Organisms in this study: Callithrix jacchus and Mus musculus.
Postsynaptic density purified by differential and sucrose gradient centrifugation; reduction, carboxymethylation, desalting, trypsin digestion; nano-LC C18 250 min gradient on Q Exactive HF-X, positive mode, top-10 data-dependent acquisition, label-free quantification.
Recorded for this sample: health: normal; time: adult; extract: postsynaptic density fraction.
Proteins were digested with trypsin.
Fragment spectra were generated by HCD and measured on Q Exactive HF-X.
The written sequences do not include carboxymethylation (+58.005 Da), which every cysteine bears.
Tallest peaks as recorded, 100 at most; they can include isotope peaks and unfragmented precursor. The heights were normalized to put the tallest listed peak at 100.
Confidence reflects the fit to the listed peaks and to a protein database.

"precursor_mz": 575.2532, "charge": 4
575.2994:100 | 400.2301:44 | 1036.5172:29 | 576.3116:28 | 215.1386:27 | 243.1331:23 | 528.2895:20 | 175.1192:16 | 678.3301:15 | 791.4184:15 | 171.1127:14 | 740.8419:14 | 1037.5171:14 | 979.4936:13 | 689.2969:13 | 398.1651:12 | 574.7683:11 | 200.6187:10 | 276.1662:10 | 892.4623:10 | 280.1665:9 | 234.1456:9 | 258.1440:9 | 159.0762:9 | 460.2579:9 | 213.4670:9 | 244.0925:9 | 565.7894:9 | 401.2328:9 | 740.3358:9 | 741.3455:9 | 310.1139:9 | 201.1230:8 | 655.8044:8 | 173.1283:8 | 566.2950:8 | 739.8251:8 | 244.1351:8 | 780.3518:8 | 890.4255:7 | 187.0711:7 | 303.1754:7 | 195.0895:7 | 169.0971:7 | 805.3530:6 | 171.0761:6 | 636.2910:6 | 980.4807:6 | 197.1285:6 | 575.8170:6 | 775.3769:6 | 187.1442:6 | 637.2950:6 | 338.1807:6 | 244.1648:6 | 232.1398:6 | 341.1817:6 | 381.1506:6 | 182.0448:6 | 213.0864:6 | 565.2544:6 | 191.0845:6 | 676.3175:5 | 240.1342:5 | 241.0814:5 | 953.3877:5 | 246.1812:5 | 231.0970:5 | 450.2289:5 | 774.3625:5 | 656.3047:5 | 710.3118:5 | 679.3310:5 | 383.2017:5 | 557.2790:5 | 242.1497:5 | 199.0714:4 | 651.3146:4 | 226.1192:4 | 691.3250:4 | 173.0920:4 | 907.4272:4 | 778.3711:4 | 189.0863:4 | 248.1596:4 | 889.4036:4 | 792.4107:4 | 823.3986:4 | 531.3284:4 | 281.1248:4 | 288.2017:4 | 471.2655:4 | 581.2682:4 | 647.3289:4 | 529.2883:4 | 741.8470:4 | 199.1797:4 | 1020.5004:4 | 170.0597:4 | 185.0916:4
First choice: GDHASLENEKPGAGDMCGAPAGR (very high, 99%)
Modified residues: only the fixed ones; Formula: C91H144N30O36S2; Precursor error: +1.6 ppm; Intensity explained: 23%; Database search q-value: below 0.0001; From protein: Raftlin, lipid raft linker 1 (RFTN1, A0A8I3WKS5); Position in protein: 195-217; Species: Callithrix jacchus; Observed mass: 2296.984 Da; Residues the ladder does not order: G1-H3, S5-L6, N8-E9, K10-D15
Peak identities:
m/z 175.1192: y1
m/z 200.6187: y4 2+
m/z 226.1192: internal PGA
m/z 232.1398: y2
m/z 240.1342: internal APA
m/z 244.0925: internal AGD
m/z 303.1754: y3
m/z 310.1139: b3
m/z 381.1506: b4
m/z 383.2017: y4-NH3
m/z 398.1651: internal PGAGD
m/z 400.2301: y4
m/z 401.2328: y4 isotope
m/z 471.2655: y5
m/z 528.2895: y6
m/z 529.2883: y6 isotope
m/z 581.2682: b6
m/z 689.2969: y7
m/z 710.3118: b7
m/z 739.8251: b15 2+
m/z 805.3530: b16 2+
m/z 953.3877: b9